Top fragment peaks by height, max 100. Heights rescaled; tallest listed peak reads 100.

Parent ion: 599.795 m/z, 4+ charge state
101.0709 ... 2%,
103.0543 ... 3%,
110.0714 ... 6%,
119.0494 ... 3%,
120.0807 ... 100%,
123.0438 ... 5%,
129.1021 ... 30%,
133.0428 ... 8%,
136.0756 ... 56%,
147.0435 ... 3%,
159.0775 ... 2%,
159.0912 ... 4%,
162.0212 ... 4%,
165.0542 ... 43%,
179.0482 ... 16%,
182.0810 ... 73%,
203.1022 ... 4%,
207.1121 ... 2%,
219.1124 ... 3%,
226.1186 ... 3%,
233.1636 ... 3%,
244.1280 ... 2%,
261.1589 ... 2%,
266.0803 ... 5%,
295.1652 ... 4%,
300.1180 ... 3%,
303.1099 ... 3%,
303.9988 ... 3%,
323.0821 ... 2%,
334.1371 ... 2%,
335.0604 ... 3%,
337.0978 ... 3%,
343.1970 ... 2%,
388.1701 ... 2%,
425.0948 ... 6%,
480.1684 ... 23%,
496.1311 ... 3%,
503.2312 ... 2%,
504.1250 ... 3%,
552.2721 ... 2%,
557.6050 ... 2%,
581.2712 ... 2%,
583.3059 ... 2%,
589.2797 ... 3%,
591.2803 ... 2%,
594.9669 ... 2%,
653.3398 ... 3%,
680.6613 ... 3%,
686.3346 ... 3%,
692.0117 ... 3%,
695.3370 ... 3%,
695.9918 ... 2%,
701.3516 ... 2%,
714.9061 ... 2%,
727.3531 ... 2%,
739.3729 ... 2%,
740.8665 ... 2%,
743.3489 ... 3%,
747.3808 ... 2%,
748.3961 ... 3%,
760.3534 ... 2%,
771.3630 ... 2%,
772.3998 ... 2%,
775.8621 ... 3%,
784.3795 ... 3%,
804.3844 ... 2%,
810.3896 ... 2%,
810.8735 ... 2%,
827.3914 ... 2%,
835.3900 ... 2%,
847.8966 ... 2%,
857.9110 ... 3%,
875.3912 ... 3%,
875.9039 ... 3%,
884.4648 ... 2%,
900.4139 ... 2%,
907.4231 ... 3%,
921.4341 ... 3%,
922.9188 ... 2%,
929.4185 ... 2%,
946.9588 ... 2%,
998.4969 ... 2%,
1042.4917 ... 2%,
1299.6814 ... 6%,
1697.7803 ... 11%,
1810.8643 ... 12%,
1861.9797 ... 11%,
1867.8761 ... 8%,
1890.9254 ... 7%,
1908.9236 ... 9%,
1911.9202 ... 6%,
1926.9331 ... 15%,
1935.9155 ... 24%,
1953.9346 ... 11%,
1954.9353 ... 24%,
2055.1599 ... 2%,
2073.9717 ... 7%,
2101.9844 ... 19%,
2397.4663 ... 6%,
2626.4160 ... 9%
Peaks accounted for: imm. Q = 101.0709, imm. F = 120.0807, imm. C(cam) = 133.0428, imm. Y = 136.0756, y1 = 182.0810, internal AF = 219.1124, b2-H2O = 226.1186, internal FL-CO = 233.1636, b2 = 244.1280, internal FL = 261.1589, y2 = 295.1652, internal DAF = 334.1371, b3 = 343.1970, b4 = 503.2312, b18^3 = 701.3516, b6-H2O = 727.3531, b13^2 = 775.8621, b18-H2O^2 = 1042.4917, b14 = 1697.7803, b15 = 1810.8643, b16 = 1867.8761, a17 = 1926.9331, b17 = 1954.9353, b18 = 2101.9844
Candidate peptides:
  KDVC[Carbamidomethyl]KNYQEAKDAFLGSFLY [99%]
Elemental formula: C109H162N26O33S | Monoisotopic mass: 2395.1518 Da | Matched intensity: 49% | Protein's organism: Bos taurus | Observed mass: 2395.151 Da | Stretches of unproven order: K1-D2, K5-A13

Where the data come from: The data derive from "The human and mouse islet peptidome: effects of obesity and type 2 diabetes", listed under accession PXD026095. Species listed for the study: Homo sapiens and Mus musculus. Keep in mind that nobody digested this sample with a protease before measuring it. These spectra were measured on Q Exactive.